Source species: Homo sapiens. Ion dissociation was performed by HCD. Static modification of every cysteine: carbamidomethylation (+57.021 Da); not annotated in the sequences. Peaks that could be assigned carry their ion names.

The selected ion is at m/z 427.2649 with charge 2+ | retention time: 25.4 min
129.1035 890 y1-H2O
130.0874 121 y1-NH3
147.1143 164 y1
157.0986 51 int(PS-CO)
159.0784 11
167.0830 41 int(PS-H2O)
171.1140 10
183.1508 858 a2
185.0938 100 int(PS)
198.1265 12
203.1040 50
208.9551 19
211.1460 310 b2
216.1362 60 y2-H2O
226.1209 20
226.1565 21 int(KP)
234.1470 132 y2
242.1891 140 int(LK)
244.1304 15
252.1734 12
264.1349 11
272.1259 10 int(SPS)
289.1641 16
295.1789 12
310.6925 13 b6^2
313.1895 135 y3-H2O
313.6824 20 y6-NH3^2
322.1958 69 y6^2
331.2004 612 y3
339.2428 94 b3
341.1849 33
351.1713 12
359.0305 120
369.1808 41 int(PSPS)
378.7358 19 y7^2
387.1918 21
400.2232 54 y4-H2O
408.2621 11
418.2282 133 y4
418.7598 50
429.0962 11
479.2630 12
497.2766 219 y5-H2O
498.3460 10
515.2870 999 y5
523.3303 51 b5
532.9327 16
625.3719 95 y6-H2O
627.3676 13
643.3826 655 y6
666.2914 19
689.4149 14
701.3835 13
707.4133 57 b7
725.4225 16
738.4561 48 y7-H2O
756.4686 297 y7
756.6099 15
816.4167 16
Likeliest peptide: PLKPSPSK (99%)
Modified residues: none
Calculated monoisotopic mass: 852.5069 Da
Precursor mass error: +9.8 ppm
Intensity explained: 92%
Bond coverage: 7 of 7
Observed mass: 852.515 Da
Order not shown by the fragments: none